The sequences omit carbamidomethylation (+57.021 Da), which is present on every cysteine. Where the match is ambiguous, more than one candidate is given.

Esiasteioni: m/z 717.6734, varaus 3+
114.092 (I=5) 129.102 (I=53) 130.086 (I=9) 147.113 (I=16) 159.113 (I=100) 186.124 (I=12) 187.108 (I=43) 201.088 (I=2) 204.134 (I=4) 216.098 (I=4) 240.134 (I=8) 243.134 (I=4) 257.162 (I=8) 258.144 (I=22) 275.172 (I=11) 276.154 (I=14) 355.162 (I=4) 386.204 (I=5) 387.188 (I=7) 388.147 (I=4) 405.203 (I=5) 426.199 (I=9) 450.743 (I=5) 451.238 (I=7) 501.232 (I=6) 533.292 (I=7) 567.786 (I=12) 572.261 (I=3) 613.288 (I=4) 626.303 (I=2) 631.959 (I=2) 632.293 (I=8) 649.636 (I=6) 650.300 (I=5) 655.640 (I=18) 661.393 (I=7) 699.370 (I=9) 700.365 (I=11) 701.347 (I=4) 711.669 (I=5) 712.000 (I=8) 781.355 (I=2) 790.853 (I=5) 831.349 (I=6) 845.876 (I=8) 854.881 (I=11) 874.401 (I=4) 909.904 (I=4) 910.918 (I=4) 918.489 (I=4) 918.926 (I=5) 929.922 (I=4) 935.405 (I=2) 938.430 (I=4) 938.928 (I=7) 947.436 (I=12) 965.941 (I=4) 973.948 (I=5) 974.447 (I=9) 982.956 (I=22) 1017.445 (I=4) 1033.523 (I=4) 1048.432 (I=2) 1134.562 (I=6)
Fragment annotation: 159.113 is a2 | 129.102 is y1-H2O | 187.108 is b2 | 258.144 is b3 | 982.956 is y17 2+ | 655.640 is y17 3+ | 147.113 is y1 | 276.154 is y2 | 186.124 is int(GK) | 567.786 is y9 2+ | 947.436 is y16 2+ | 854.881 is y14 2+ | 130.086 is y1-NH3 | 974.447 is y17-NH3 2+ | 240.134 is b3-H2O | 257.162 is int(AGK) | 845.876 is y14-H2O 2+ | 712.000 is p-NH3 3+ | 451.238 is y7-NH3 2+ | 387.188 is y3-H2O | 661.393 is y5 | 938.928 is y16-NH3 2+ | 533.292 is y4 | 501.232 is int(DQEK) | 1134.562 is y9 | 918.926 is y15 2+ | 450.743 is y7-H2O 2+ | 711.669 is p-H2O 3+ | 405.203 is y3 | 973.948 is y17-H2O 2+ | 386.204 is int(QEK) | 1033.523 is y8 | 938.430 is b17 2+ | 1017.445 is b10 | 929.922 is b17-NH3 2+ | 918.489 is y7 | 216.098 is int(NT) | 631.959 is y16 3+ | 781.355 is y13-H2O 2+
First choice: SVAGKEDNTDTDQEKKEEK (prob. 0.99)
Calculated monoisotopic mass: 2149.9975 Da
Matched intensity: 79%
Bond coverage: 12 of 18
Protein: Kinesin-like protein KIF21A (KIF21A, Q7Z4S6)
Location: 571-589
Protein's organism: Homo sapiens
Observed mass: 2149.998 Da

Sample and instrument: In terms of species, the sample is from Homo sapiens. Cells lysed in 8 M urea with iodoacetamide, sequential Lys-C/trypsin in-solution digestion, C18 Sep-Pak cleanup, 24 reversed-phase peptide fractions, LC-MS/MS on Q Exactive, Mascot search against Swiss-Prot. Sample details: run type: fraction series; strain: MHCC97H; material: cells; health: hepatocellular carcinoma; method: Q Exactive, data-dependent LC-MS/MS. The fragmentation method was HCD.